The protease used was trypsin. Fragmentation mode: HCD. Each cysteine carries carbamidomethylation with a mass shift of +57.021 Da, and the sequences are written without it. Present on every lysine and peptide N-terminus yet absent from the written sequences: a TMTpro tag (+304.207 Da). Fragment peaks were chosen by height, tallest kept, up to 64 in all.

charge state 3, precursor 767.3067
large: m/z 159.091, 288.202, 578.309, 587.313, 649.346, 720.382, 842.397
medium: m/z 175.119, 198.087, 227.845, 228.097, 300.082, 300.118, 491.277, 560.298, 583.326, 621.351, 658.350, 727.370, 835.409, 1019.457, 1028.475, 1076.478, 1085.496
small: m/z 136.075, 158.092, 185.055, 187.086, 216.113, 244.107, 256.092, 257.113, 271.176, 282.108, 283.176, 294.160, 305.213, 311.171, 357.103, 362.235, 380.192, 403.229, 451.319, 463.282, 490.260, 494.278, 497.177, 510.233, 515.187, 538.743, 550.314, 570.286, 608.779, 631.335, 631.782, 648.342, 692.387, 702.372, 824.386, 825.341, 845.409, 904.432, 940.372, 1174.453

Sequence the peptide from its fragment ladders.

The precursor at m/z 767.3067, charge 3+, has a neutral mass of 2298.898 Da.

The y ions, taken from the C-terminus, build up from water plus a proton (19.018):
y1 175.119: +156.101 = R
y2 288.202: +113.083 = L/I
y3 403.229: +115.027 = D
y4 490.260: +87.031 = S
y5 587.313: +97.053 = P
y6 658.350: +71.037 = A
y7 825.341: +166.991 = S(+79.97)
y8 940.372: +115.031 = D
Subtracting the last y ion from MH+: 1359.53 = an unread stretch

For the b series, read from the N-terminus and start from a proton (1.007):
b1 362.235: +361.228 = G with the terminal +304.21
b2 491.277: +129.042 = E
b3 578.309: +87.032 = S
b4 649.346: +71.037 = A
b5 720.382: +71.036 = A
b6 835.409: +115.027 = D
b? 1174.453: +339.044 = an unread stretch

From b 1174.453, y 940.372 and the neutral mass: 186.09 = W

What the steps support is GESAAD[gap 339.044]WDS[Phospho]APSDLR; they leave the rest open. Each L may be isoleucine.

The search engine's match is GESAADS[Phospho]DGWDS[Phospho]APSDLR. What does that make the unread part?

S[Phospho]DG weighs 339.047, for the gap of 339.044.
Calculated mass 2298.900 Da; observed 2298.898 Da.

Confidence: very strong
Explained peaks: y1-NH3 (158.092); immonium W (159.091); y1 (175.119); int. GW-CO (216.113); int. GW (244.107); y2-NH3 (271.176); int. PSD-H2O (282.108); y2 (288.202); y5(2+) (294.160); int. PSD (300.118); cleaved tag (305.213); b1 (362.235); y3 (403.229); a2 (463.282); y4 (490.260); b2 (491.277); a3 (550.314); b3-H2O (560.298); y5-NH3 (570.286); b3 (578.309); y5 (587.313); a4 (621.351); b4-H2O (631.335); b4 (649.346); y6 (658.350); a5 (692.387); b5-H2O (702.372); b5 (720.382); y7-H3PO4 (727.370); y7 (825.341); b6 (835.409); y8-H3PO4 (842.397); b7-H3PO4 (904.432); y8 (940.372); b8-H3PO4 (1019.457); y9-H3PO4 (1028.475); b9-H3PO4 (1076.478); y10-H3PO4 (1085.496); b9 (1174.453)